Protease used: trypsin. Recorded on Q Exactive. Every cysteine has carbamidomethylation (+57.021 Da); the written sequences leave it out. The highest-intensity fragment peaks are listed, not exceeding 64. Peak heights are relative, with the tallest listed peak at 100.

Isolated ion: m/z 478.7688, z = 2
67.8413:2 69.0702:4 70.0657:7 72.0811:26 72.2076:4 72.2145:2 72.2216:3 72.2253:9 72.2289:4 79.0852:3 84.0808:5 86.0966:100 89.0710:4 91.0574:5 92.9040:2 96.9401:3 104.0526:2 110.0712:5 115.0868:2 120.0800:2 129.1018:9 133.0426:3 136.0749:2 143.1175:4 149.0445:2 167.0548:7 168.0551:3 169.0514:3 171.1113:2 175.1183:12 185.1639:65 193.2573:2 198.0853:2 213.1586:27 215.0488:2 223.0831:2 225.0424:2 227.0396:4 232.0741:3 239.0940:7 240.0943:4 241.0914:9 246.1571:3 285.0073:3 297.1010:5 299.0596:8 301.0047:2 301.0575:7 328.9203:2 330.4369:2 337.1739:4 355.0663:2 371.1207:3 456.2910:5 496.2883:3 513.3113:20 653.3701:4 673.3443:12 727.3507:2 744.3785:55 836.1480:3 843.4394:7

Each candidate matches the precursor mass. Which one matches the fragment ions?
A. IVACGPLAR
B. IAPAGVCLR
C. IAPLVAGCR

A
Matching b and y ions: 9 for A, 2 for B and 2 for C.

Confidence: near certain
Fragment matches: 86.0966 -> imm. L/I, 185.1639 -> a_2, 744.3785 -> y_7, 213.1586 -> b_2, 72.0811 -> imm. V, 513.3113 -> y_5, 175.1183 -> y_1, 673.3443 -> y_6, 843.4394 -> y_8, 70.0657 -> imm. P, 456.2910 -> y_4, 337.1739 -> y_6++, 143.1175 -> int(VA-CO), 133.0426 -> imm. C(cam), 232.0741 -> int(AC), 246.1571 -> y_2, 496.2883 -> y_5-NH3, 727.3507 -> y_7-NH3, 171.1113 -> int(VA)